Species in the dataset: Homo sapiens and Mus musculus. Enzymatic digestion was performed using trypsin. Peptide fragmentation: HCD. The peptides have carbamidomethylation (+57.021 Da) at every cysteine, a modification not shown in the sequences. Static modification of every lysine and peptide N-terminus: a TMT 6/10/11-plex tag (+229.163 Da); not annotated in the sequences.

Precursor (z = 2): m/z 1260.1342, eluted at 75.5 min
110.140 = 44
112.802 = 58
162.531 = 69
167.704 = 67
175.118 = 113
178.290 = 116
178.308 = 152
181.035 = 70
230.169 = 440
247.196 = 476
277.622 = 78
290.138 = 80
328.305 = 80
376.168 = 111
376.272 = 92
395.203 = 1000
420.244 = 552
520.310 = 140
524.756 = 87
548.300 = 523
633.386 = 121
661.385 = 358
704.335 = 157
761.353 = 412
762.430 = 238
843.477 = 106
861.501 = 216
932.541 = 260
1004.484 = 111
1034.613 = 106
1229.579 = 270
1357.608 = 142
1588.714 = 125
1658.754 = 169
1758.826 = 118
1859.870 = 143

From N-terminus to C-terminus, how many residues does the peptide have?
The peptide is 20 residues long.

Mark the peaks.
- 395.203: y3
- 420.244: b1
- 548.300: b2
- 230.169: cleaved tag
- 761.353: y7
- 661.385: b3
- 1229.579: y11
- 932.541: b6
- 762.430: b4
- 861.501: b5
- 1658.754: y15
- 704.335: y6
- 520.310: a2
- 633.386: a3
- 175.118: y1

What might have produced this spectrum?
W[Trp->Kynurenin]QLTVATEQPELEGPPDGYR
Match confidence: strong, 90%

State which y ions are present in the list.
y1, y3, y6, y7, y11 and y15.